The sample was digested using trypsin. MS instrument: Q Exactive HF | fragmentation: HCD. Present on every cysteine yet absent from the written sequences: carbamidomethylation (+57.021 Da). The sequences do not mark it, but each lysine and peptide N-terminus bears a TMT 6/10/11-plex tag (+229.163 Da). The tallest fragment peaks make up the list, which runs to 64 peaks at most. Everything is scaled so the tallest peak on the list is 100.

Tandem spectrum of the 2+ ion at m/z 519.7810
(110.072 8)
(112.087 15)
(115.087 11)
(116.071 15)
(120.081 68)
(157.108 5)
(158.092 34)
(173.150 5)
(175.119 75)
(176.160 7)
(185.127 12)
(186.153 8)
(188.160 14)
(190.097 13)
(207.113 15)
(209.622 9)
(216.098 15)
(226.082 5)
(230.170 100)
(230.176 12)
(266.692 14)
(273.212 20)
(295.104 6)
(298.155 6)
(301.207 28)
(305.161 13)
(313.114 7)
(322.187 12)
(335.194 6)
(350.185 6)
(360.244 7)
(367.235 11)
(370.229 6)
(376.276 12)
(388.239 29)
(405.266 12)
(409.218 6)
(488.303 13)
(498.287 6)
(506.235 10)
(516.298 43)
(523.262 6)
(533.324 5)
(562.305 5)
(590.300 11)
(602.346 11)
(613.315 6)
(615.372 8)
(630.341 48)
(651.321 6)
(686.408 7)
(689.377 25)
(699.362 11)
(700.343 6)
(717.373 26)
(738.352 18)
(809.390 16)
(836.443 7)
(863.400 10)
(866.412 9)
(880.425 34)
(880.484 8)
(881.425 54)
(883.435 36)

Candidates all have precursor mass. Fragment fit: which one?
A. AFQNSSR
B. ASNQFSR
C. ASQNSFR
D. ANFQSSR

Candidate C: ASQNSFR.

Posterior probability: 0.99
Fragment ions: y1 (175.12); y2 (322.19); y3 (409.22); y4 (523.26); y5 (651.32); y6 (738.35); b1 (301.21); b2 (388.24); b3 (516.30); b4 (630.34); b5 (717.37); y1-H2O (157.11); y1-NH3 (158.09); y2-NH3 (305.16); y4-NH3 (506.24); b2-H2O (370.23); b3-H2O (498.29); b4-NH3 (613.32); b5-H2O (699.36); b5-NH3 (700.34); a1 (273.21); a2 (360.24); a3 (488.30); a4 (602.35); a5 (689.38); int. SQ (216.10); imm. R-NH3 (112.09); imm. F (120.08); cleaved tag (230.17)